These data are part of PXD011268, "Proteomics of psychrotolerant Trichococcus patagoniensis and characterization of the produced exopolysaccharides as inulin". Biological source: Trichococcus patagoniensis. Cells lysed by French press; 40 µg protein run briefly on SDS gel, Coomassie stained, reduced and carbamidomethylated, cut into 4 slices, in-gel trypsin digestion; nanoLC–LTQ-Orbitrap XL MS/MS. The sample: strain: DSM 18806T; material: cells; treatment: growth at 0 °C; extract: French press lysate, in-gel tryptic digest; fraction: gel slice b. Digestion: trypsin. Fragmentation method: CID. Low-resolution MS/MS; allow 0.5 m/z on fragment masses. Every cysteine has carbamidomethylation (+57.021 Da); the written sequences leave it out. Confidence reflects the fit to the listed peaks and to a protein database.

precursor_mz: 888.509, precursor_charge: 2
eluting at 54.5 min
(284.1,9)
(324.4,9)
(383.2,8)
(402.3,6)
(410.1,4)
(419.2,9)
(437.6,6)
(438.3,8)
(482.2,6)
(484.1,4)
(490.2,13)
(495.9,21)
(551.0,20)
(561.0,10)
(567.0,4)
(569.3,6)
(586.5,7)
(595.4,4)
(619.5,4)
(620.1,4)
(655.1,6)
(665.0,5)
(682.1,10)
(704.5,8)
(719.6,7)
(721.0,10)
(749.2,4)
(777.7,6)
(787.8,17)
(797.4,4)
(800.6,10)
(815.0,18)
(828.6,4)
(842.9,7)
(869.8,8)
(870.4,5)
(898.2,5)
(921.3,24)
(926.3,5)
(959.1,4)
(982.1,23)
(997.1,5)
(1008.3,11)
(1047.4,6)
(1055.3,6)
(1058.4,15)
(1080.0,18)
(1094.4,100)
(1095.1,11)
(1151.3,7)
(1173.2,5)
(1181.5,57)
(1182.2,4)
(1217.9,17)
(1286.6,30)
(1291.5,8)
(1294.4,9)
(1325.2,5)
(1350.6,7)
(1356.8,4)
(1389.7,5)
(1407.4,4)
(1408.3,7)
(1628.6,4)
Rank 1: VVGILLSPFMTQAPFR - 0.90
Calculated monoisotopic mass: 1774.9804 Da
Explained intensity: 37%
Bonds covered: 6 of 15
Source protein: Methionine--tRNA ligase (metG, A0A2T5IPC9)
Taxon: Trichococcus patagoniensis
Measured neutral mass: 1775.003 Da
Peak labels:
  402.3 y3-NH3
  419.2 y3
  482.2 b5
  490.2 y4
  595.4 b6
  682.1 b7
  704.5 y12²⁺
  1094.4 y9
  1181.5 y10
  1286.6 b12
  1294.4 y11
  1389.7 y12-H2O